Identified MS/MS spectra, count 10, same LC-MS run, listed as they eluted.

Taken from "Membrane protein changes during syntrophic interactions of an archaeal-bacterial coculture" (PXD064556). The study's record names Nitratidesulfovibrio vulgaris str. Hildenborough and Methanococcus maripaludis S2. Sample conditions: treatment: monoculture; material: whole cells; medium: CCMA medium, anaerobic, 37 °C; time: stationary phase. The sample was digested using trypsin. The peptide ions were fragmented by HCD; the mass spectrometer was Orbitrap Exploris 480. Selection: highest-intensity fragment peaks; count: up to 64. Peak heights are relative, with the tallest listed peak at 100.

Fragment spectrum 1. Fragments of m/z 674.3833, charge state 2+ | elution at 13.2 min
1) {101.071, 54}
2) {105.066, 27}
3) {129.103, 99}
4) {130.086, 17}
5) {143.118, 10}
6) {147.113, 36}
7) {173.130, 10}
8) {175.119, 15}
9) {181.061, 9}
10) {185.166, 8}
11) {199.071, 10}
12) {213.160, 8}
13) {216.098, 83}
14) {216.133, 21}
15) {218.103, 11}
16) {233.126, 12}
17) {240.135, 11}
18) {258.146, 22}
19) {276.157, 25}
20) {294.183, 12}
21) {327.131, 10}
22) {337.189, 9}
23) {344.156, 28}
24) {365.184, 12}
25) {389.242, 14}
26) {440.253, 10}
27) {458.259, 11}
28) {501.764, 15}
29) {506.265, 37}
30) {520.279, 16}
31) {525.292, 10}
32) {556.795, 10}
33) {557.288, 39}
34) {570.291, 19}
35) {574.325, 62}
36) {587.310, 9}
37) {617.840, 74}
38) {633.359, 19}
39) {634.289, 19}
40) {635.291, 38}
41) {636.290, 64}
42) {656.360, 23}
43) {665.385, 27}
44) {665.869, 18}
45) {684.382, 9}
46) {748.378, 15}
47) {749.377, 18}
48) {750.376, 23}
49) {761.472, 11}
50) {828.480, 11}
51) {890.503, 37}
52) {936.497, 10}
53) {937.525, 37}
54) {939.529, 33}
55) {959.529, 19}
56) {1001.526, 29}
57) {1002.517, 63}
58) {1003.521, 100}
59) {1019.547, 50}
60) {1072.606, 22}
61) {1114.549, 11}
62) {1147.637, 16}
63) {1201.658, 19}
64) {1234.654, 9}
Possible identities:
1. LSKEEKLMIEK: 90%
2. LSKEEKIMIEK: 10%
Leucine and isoleucine cannot be told apart here.
Modifications: none; Calculated mass: 1346.7479 Da; Mass error: +3.0 ppm; Neutral mass: 1346.752 Da; Stretches of unproven order: none
Ions assigned (first sequence): 129.103: y1-H2O; 130.086: y1-NH3; 147.113: y1; 173.130: a2; 216.133: internal SK; 258.146: y2-H2O; 276.157: y2; 389.242: y3; 440.253: b4-H2O; 458.259: b4; 501.764: y8-NH3(2+); 520.279: y4; 574.325: y9(2+); 587.310: b5; 617.840: y10(2+); 633.359: y5; 665.385: p-H2O(2+); 665.869: p-NH3(2+); 761.472: y6; 828.480: b7; 890.503: y7; 959.529: b8; 1001.526: y8-H2O; 1002.517: y8-NH3; 1019.547: y8; 1072.606: b9; 1147.637: y9; 1201.658: b10; 1234.654: y10

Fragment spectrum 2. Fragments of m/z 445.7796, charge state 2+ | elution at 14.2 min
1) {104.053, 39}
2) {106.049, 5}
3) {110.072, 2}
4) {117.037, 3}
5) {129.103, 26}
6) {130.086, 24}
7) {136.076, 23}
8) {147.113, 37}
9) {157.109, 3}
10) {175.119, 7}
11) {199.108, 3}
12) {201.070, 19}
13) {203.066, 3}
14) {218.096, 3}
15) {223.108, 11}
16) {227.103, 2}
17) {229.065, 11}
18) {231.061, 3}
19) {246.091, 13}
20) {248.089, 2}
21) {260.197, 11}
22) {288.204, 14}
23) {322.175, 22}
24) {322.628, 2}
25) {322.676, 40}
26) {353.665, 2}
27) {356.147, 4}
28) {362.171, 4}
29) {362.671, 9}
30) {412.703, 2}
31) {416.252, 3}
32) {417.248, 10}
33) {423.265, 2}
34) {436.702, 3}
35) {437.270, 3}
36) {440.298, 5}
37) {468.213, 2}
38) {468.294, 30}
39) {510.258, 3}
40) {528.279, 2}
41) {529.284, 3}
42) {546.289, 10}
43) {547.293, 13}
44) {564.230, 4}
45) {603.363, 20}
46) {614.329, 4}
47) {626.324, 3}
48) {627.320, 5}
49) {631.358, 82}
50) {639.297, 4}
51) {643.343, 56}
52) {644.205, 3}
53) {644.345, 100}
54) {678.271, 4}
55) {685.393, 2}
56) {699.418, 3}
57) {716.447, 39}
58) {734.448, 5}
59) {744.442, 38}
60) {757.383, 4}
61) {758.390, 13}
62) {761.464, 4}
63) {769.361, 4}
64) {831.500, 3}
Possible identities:
1. RPTLYIK: 95%
Modifications: none; Calculated mass: 889.5385 Da; Mass error: +6.9 ppm; Neutral mass: 889.545 Da; Stretches of unproven order: P2-L4
Ions assigned: 129.103: y1-H2O; 130.086: y1-NH3; 136.076: immonium Y; 147.113: y1; 260.197: y2; 423.265: y3; 440.298: a4; 468.294: b4; 603.363: a5; 614.329: b5-NH3; 631.358: b5; 716.447: a6; 734.448: y6; 744.442: b6
Likely interfering peptide: MNPEEIR/2 at m/z 444.72, with 175.119: y1; 246.091: b2; 288.204: y2; 417.248: y3; 546.289: y4; 643.343: y5; 757.383: y6

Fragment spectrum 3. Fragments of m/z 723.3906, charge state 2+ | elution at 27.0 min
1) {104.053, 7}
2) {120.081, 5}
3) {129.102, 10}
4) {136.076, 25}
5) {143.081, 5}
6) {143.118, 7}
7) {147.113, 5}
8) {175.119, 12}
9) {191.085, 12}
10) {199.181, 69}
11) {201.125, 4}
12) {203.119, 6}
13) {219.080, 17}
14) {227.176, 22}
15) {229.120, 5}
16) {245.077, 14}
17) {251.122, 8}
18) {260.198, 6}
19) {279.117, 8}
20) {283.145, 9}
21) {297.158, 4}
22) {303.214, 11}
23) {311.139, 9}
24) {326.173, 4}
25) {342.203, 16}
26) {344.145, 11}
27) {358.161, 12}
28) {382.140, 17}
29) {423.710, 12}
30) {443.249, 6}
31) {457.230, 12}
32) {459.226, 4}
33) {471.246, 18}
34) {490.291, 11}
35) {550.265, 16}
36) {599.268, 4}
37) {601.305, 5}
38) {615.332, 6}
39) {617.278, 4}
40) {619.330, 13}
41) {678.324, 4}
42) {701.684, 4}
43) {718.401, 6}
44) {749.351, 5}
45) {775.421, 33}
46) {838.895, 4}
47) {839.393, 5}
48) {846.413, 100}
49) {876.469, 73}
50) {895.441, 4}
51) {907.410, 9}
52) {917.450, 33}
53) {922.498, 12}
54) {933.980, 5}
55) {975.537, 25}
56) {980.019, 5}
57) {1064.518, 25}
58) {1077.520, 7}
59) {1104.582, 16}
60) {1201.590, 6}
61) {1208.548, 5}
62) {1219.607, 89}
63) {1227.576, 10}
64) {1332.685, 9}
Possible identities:
1. IIDEVTGVETEIK: 99%
Modifications: none; Calculated mass: 1444.7661 Da; Mass error: +0.4 ppm; Neutral mass: 1444.767 Da; Stretches of unproven order: T10-E11
Ions assigned: 129.102: y1-H2O; 147.113: y1; 199.181: a2; 201.125: internal VT; 227.176: b2; 229.120: internal ID; 245.077: internal DE; 260.198: y2; 342.203: b3; 344.145: internal DEV; 358.161: internal IDE; 443.249: a4; 457.230: internal IDEV; 471.246: b4; 490.291: y4; 601.305: y11-H2O(2+); 619.330: y5; 718.401: y6; 775.421: y7; 876.469: y8; 975.537: y9; 1104.582: y10; 1201.590: y11-H2O; 1219.607: y11; 1332.685: y12

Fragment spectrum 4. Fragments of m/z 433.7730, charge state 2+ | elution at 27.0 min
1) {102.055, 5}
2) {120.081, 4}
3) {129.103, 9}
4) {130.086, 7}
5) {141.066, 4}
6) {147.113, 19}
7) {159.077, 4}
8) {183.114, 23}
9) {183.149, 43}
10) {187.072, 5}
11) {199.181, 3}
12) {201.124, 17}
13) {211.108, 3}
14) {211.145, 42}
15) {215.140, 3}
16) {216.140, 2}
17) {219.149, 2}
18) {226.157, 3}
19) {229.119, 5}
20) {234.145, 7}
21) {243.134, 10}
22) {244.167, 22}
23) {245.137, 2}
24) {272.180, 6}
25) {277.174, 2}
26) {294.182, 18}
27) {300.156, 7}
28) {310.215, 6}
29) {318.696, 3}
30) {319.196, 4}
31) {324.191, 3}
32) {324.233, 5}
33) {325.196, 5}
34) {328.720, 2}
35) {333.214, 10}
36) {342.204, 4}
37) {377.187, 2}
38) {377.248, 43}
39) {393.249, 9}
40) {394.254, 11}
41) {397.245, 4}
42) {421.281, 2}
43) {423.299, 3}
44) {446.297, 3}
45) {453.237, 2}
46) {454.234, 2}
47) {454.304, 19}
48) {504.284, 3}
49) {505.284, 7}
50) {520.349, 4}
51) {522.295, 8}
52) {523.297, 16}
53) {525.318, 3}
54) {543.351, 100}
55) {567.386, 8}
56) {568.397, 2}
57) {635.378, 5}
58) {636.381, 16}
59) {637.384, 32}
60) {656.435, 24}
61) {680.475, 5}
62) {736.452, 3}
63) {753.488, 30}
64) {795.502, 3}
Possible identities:
1. ADIIPLPK: 90%
Modifications: none; Calculated mass: 865.5273 Da; Mass error: +4.8 ppm; Neutral mass: 865.531 Da; Stretches of unproven order: P5-L6
Ions assigned: 129.103: y1-H2O; 130.086: y1-NH3; 147.113: y1; 159.077: a2; 187.072: b2; 226.157: y2-H2O; 244.167: y2; 300.156: b3; 454.304: y4; 567.386: y5; 680.475: y6; 795.502: y7
Likely interfering peptide: EVLEVFK/2 at m/z 432.25, with 229.119: b2; 294.182: y2; 342.204: b3; 393.249: y3; 522.295: y4; 635.378: y5

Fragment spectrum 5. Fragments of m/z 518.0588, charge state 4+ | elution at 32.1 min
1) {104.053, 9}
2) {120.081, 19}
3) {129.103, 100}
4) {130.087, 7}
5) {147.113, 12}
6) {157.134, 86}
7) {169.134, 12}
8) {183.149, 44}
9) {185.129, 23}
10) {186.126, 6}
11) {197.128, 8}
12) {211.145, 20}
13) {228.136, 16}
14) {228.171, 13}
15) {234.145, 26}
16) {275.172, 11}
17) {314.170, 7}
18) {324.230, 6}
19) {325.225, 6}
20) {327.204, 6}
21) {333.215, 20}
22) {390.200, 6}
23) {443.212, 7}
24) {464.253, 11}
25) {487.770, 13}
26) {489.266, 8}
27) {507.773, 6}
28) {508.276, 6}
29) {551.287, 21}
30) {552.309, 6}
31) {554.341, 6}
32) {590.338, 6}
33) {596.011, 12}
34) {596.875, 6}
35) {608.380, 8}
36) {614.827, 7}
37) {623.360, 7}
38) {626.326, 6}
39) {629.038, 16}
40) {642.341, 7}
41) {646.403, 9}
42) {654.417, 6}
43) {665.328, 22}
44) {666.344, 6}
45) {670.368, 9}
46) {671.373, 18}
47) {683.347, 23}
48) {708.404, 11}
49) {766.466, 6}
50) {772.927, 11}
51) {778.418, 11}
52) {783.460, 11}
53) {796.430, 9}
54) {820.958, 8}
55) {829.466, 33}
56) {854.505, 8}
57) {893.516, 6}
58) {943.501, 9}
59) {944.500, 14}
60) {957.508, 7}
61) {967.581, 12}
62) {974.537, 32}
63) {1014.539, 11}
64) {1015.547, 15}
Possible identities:
1. AIVKLEAEIKPVLNSMVSK: 99%
Modifications: none; Calculated mass: 2068.1966 Da; Mass error: +4.6 ppm; Neutral mass: 2068.206 Da; Stretches of unproven order: A1-I2, A7-E8
Ions assigned: 104.053: immonium M; 129.103: y1-H2O; 130.087: y1-NH3; 147.113: y1; 157.134: a2; 169.134: internal PV-CO; 185.129: b2; 197.128: internal PV; 228.136: internal LN; 228.171: internal VK; 234.145: y2; 314.170: internal LEA; 325.225: internal KPV; 327.204: internal VLN; 333.215: y3; 443.212: internal LEAE; 464.253: y4; 487.770: y9(2+); 551.287: y5; 596.011: y16(3+); 596.875: b11(2+); 629.038: y17(3+); 646.403: b12(2+); 654.417: b6; 665.328: y6; 708.404: y13(2+); 772.927: y14(2+); 778.418: y7; 820.958: y15-NH3(2+); 829.466: y15(2+); 854.505: b8; 893.516: y16(2+); 957.508: y9-NH3; 967.581: b9; 974.537: y9

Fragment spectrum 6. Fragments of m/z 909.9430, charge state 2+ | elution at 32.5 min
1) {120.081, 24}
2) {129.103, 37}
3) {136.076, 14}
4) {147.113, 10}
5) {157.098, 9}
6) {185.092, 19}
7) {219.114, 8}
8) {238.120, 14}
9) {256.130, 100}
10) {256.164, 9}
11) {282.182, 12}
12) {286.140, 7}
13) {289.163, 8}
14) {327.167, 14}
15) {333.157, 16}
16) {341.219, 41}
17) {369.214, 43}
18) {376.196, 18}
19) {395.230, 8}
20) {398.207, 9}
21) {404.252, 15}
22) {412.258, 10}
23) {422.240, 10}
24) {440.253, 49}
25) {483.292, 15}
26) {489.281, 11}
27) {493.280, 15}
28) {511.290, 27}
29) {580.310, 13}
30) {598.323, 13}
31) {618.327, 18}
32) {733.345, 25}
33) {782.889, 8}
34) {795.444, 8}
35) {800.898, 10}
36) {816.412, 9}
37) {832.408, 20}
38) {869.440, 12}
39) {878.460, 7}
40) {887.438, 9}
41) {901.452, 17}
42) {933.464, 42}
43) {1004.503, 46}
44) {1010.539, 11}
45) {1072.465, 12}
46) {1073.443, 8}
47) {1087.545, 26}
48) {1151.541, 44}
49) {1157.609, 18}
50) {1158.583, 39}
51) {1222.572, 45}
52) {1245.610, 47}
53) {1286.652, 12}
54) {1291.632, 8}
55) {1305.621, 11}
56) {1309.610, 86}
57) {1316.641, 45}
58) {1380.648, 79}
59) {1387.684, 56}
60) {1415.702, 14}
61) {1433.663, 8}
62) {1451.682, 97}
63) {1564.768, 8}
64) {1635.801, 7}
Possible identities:
1. FANAEEFSQFMIKEK: 90%
Modifications: none; Calculated mass: 1817.8658 Da; Mass error: +3.1 ppm; Neutral mass: 1817.871 Da; Stretches of unproven order: F1-A2, S8-Q9, F10-I12, K13-E14
Ions assigned: 120.081: immonium F; 129.103: y1-H2O; 147.113: y1; 219.114: b2; 333.157: b3; 404.252: y3; 795.444: y6; 800.898: y13(2+); 1010.539: y8; 1157.609: y9; 1286.652: y10; 1415.702: y11
Likely interfering peptide: SPAIAASAM(+15.99)ATVDELSGGR/2 at m/z 910.44, with 185.092: b2; 256.130: b3; 289.163: y3; 369.214: b4; 376.196: y4; 440.253: b5; 489.281: y5; 511.290: b6; 598.323: b7; 618.327: y6; 887.438: b10; 933.464: y9; 1004.503: y10; 1087.545: b12; 1151.541: y11; 1222.572: y12; 1309.610: y13; 1380.648: y14; 1451.682: y15; 1564.768: y16; 1635.801: y17

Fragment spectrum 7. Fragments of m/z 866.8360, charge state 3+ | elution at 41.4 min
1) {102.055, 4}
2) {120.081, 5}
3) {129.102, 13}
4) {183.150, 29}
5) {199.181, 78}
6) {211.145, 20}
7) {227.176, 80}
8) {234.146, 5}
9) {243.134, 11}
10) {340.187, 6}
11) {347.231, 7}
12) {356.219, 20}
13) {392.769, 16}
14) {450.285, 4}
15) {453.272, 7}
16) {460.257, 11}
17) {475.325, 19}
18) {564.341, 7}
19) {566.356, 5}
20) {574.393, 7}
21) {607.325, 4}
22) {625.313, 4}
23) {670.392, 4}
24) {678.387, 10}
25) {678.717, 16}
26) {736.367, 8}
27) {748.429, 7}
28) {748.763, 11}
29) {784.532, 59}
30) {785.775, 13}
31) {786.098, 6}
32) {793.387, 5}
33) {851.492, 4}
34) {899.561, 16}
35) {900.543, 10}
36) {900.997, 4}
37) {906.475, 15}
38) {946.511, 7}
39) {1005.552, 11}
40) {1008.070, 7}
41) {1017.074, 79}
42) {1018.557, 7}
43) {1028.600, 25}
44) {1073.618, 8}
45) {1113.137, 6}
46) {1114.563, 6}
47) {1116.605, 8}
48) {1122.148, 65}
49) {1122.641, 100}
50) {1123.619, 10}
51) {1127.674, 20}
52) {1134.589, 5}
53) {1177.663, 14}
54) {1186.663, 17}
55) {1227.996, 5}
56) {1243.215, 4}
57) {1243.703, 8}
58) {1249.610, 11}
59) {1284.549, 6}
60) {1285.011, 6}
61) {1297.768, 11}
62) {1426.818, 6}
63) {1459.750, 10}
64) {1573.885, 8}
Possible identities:
1. ILEPLPSFKFEGIVEDPLVKLSK: 99%
Modifications: none; Calculated mass: 2597.4720 Da; Mass error: +5.4 ppm; Neutral mass: 2597.486 Da; Stretches of unproven order: P6-F8, G12-I13, P17-L18, S22-K23
Ions assigned: 102.055: immonium E; 120.081: immonium F; 129.102: y1-H2O; 183.150: internal PL-CO; 199.181: a2; 211.145: internal PL; 227.176: b2; 234.146: y2; 243.134: internal LE; 340.187: internal LEP; 347.231: y3; 356.219: b3; 392.769: y7(2+); 450.285: y8(2+); 453.272: b4; 460.257: internal PSFK; 475.325: y4; 564.341: y10(2+); 566.356: b5; 574.393: y5; 607.325: internal PSFKF; 670.392: internal PLPSFK; 736.367: internal PSFKFE; 748.429: y20(3+); 748.763: y20(3+) isotope; 784.532: y7; 851.492: y15(2+); 899.561: y8; 1008.070: y18-H2O(2+); 1017.074: y18(2+); 1028.600: y9; 1073.618: y19(2+); 1113.137: y20-H2O(2+); 1122.148: y20(2+); 1122.641: y20(2+) isotope; 1127.674: y10; 1177.663: y21-H2O(2+); 1186.663: y21(2+); 1243.215: y22(2+); 1297.768: y12; 1426.818: y13; 1573.885: y14

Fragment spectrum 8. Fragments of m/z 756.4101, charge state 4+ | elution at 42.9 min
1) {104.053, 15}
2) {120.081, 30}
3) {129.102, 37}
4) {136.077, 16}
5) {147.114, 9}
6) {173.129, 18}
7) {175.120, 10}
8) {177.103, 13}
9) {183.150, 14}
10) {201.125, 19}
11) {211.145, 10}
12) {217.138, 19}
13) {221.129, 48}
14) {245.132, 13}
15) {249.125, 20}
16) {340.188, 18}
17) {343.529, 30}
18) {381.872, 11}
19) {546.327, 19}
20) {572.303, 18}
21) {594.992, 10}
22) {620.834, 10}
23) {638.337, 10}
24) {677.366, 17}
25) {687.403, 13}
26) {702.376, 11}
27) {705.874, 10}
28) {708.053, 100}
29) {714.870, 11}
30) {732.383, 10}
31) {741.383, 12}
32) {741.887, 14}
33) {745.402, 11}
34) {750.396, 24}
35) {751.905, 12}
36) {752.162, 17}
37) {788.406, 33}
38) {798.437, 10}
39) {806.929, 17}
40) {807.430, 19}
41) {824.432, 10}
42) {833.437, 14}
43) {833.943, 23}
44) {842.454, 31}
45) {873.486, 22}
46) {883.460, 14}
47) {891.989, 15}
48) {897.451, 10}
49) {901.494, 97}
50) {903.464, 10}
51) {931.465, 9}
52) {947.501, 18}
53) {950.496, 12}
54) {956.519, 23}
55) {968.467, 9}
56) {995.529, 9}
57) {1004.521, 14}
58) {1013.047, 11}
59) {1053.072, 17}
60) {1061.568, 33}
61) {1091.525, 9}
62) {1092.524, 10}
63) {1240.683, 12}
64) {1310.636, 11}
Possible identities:
1. VFRDNVGIPIEVAIAAVDDRLREQGNR: 90%
Modifications: none; Calculated mass: 3021.6108 Da; Mass error: +0.2 ppm; Neutral mass: 3021.611 Da; Stretches of unproven order: V1-G7, A16-D18, R20-N26
Ions assigned: 120.081: immonium F; 175.120: y1; 183.150: internal IP-CO; 211.145: internal IP; 340.188: internal PIE; 343.529: y8(3+); 381.872: y9(3+); 572.303: y9(2+); 594.992: y16(3+); 620.834: b11(2+); 705.874: y12-H2O(2+); 708.053: y19(3+); 714.870: y12(2+); 741.383: y6-H2O; 741.887: y13-NH3(2+); 750.396: y13(2+); 751.905: p-H2O(4+); 752.162: p-NH3(4+); 788.406: b7; 806.929: y14(2+); 807.430: y14(2+) isotope; 833.437: y15-H2O(2+); 833.943: y15-NH3(2+); 842.454: y15(2+); 883.460: y16-NH3(2+); 891.989: y16(2+); 901.494: b8; 947.501: y17-H2O(2+); 956.519: y17(2+); 1004.521: y18-NH3(2+); 1013.047: y18(2+); 1053.072: y19-NH3(2+); 1061.568: y19(2+); 1240.683: b11

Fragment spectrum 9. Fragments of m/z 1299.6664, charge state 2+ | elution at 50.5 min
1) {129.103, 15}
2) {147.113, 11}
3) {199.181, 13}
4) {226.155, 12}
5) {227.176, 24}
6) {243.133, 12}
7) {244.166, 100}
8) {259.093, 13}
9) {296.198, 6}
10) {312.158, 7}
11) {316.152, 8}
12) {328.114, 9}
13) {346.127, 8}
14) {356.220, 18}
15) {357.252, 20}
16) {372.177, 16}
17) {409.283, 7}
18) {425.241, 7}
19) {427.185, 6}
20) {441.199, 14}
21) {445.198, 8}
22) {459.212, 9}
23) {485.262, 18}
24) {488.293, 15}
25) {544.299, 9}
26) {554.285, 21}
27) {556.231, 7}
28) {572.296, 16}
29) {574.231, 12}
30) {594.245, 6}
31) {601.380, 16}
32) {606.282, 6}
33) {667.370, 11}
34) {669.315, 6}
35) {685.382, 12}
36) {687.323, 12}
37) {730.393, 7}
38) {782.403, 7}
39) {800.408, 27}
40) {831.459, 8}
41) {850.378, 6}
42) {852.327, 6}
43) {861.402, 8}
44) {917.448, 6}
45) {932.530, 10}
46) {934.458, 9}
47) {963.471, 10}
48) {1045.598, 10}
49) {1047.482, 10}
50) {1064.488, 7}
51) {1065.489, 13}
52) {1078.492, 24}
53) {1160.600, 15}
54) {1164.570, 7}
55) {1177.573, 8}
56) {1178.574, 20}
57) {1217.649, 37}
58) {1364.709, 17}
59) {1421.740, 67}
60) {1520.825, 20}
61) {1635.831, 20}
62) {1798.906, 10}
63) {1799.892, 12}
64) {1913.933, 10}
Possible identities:
1. ILEESLDYDVGFGDLTTELMIPK: 90%
Modifications: none; Calculated mass: 2597.2822 Da; Mass error: +13.9 ppm; Neutral mass: 2597.318 Da; Stretches of unproven order: G13-D14, T17-E18
Ions assigned: 129.103: y1-H2O; 147.113: y1; 199.181: a2; 226.155: y2-H2O; 227.176: b2; 243.133: internal LE; 244.166: y2; 259.093: internal EE; 316.152: internal SLD; 328.114: internal EES-H2O; 346.127: internal EES; 356.220: b3; 357.252: y3; 372.177: internal LEE; 459.212: internal LEES; 485.262: b4; 488.293: y4; 544.299: a5; 554.285: b5-H2O; 572.296: b5; 601.380: y5; 667.370: b6-H2O; 685.382: b6; 782.403: b7-H2O; 800.408: b7; 831.459: y7; 932.530: y8; 963.471: b8; 1045.598: y9; 1078.492: b9; 1177.573: b10; 1217.649: y11; 1364.709: y12; 1421.740: y13; 1520.825: y14; 1635.831: y15; 1798.906: y16; 1913.933: y17

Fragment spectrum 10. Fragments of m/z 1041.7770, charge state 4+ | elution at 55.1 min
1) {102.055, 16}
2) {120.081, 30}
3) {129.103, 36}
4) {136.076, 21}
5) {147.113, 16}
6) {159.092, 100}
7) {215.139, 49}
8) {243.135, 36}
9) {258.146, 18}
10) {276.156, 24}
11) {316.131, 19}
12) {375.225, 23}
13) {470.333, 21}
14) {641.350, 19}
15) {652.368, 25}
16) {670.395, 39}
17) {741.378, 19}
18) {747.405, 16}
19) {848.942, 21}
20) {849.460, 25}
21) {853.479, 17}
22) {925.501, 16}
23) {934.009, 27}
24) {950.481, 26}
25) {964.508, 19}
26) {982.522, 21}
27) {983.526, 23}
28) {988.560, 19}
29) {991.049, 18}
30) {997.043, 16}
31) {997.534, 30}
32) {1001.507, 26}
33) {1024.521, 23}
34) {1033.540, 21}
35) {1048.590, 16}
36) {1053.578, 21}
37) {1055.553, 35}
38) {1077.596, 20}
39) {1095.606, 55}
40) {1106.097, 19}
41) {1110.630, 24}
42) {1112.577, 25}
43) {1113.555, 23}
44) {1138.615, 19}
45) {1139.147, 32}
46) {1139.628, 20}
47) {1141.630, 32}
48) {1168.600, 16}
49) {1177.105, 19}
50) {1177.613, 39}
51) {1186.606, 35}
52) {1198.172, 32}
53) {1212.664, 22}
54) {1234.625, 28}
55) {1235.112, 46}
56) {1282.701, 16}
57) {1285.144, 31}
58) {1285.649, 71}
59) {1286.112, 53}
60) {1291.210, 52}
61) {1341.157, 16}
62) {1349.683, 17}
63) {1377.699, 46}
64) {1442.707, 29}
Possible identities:
1. EIIDKAPSAGLWEGQTDEDELGISYETLDKLLNLMEK: 90%
Modifications: none; Calculated mass: 4163.0508 Da; Mass error: +6.7 ppm; Neutral mass: 4163.079 Da; Stretches of unproven order: E1-I2, I3-A9, G14-Q15, D19-L21, G22-L31, N33-M35
Ions assigned: 102.055: a1; 129.103: y1-H2O; 136.076: immonium Y; 147.113: y1; 159.092: immonium W; 215.139: a2; 243.135: b2; 258.146: y2-H2O; 276.156: y2; 641.350: b12(2+); 652.368: b6-H2O; 747.405: y6; 848.942: b16(2+); 925.501: b9; 934.009: y16(2+); 964.508: b10-H2O; 982.522: b10; 983.526: b10 isotope; 1077.596: b11-H2O; 1095.606: b11; 1112.577: y19(2+); 1168.600: y20-NH3(2+); 1177.105: y20(2+); 1177.613: b32(3+); 1234.625: y21(2+); 1285.144: y22(2+); 1285.649: y22(2+) isotope; 1377.699: y24(2+)